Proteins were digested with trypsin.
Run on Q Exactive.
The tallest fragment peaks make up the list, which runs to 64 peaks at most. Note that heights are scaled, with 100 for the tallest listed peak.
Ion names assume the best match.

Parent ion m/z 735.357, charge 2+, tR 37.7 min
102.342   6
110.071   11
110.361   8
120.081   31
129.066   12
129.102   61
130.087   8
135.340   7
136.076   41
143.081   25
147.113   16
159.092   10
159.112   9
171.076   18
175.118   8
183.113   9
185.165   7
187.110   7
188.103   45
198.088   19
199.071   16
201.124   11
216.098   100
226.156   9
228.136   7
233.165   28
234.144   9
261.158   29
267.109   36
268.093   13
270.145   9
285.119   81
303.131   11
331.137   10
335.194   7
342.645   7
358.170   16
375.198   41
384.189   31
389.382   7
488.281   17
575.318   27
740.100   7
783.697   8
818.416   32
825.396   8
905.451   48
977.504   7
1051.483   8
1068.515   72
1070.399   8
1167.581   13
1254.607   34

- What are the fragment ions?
  y1 +K	147.113
y2 +N	261.158
y3 +N	375.198
y4 +I	488.281
y5 +S	575.318
y7 +GW	818.416
y8 +S	905.451
y9 +Y	1068.515
y10 +V	1167.581
y11 +S	1254.607
b2 +NT	216.098
b3 +S	303.131
y1-H2O	129.102
y1-NH3	130.087
y3-NH3	358.170
y9-NH3	1051.483
b2-H2O	198.088
b2-NH3	199.071
b3-H2O	285.119
b4-H2O	384.189
a2	188.103
internal SV-CO	159.112
internal SI-H2O	183.113
internal SV	187.110
internal SI	201.124
internal IN	228.136
imm(Y)	136.076
imm(W)	159.092

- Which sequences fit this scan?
    NTSVYSGWSINNK: 99%

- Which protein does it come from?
  Nucleolin-like (LOC108252678, A0A3Q0J2D4), residues 161 to 173.

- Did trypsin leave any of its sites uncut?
  There are none.

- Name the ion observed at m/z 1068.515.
  The peak at m/z 1068.515 is y9: the last 9 residues (YSGWSINNK), charge 1+.

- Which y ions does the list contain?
  y1, y2, y3, y4, y5, y7, y8, y9, y10 and y11.